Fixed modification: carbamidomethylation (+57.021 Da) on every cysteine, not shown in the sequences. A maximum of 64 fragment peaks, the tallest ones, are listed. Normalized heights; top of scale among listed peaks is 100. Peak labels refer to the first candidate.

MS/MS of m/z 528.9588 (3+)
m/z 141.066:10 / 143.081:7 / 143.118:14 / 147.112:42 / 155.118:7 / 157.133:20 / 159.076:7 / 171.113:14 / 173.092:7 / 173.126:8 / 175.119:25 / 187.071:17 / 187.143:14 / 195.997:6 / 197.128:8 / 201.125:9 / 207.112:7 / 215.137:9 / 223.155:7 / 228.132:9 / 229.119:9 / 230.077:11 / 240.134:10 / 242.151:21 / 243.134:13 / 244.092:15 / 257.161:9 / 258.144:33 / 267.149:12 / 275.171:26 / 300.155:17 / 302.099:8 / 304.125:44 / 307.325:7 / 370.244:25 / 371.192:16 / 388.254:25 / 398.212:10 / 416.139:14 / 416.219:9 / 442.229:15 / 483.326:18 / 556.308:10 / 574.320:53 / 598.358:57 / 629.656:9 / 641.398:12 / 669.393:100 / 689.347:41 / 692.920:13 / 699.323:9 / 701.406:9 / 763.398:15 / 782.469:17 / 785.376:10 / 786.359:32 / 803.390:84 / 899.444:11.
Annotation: y1 = 147.112; y2 = 275.171; y3 = 388.254; y5 = 574.320; y6 = 689.347; y7 = 803.390; b4 = 370.244; b5 = 483.326; b6 = 598.358; b7 = 669.393; b8 = 782.469; y2-H2O = 257.161; y2-NH3 = 258.144; y5-H2O = 556.308; y7-H2O = 785.376; y7-NH3 = 786.359; y8-NH3 = 899.444; a7 = 641.398; internal AA = 143.081; internal VA-CO = 143.118; internal DA-CO = 159.076; internal VA = 171.113; internal DA = 187.071; internal ID-CO = 201.125; internal EL-CO = 215.137; internal LN = 228.132; internal ID = 229.119; internal ND = 230.077; internal LQ = 242.151; internal EL = 243.134; internal AID = 300.155; internal DGE = 302.099; internal ELQ = 371.192; internal NDGE = 416.139
First choice: KVAAIDALNDGELQK, probability 99%
Mods: none
Molecular formula: C68H117N19O24
Monoisotopic mass: 1583.8519 Da
Matched intensity: 73%
Order not shown by the fragments: K1-A4, G11-E12

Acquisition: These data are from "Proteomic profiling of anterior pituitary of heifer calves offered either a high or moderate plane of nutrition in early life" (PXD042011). The origin of the sample is Bos taurus. Recorded for this sample: material: anterior pituitary; time: 21 weeks of age. Protein digestion was performed with trypsin. These are HCD spectra acquired on Q Exactive HF.